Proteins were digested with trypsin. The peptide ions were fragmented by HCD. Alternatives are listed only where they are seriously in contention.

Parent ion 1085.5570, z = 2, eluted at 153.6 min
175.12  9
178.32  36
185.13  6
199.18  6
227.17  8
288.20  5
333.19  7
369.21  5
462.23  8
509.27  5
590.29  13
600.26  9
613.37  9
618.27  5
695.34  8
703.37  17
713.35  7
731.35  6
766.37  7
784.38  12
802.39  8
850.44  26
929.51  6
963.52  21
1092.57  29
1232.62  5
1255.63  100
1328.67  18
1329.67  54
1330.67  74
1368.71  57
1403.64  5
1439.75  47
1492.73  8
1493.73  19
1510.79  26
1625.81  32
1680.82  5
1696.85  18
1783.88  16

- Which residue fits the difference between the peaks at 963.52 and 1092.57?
  The interval measures 129.05 and matches glutamate (E), residue mass 129.04.

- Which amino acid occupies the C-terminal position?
  Arginine, i.e. R.

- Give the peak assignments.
  175.12 -> y1, 185.13 -> b2, 333.19 -> y3, 369.21 -> b4-H2O, 462.23 -> y4, 590.29 -> y5, 703.37 -> y6, 713.35 -> b8-H2O, 731.35 -> b8, 784.38 -> b9-H2O, 802.39 -> b9, 850.44 -> y7, 963.52 -> y8, 1092.57 -> y9, 1255.63 -> y10, 1368.71 -> y11, 1439.75 -> y12, 1510.79 -> y13, 1625.81 -> y14, 1696.85 -> y15, 1783.88 -> y16

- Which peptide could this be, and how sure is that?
  LATTSADAAIYELFLQESAR
Chance of being right: 99%

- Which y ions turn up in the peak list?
  y1, y3, y4, y5, y6, y7, y8, y9, y10, y11, y12, y13, y14, y15 and y16.

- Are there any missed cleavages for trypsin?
  No missed sites.